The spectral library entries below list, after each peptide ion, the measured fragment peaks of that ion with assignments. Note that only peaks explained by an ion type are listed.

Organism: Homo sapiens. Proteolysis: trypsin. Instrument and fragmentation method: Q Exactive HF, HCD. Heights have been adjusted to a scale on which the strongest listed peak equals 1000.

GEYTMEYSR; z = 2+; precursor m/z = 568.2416
136.0758 ... 1000 "imm. Y"
159.0765 ... 145 "a2"
175.1190 ... 212 "y1"
187.0714 ... 126 "b2"
262.1513 ... 45 "y2"
425.2142 ... 108 "y3"
511.1843 ... 52 "int. MEYS"
554.2576 ... 141 "y4"
685.2977 ... 265 "y5"
786.3444 ... 319 "y6"
931.3944 ... 44 "y7-H2O"
949.4073 ... 165 "y7"
Assignment confidence: firm, 99%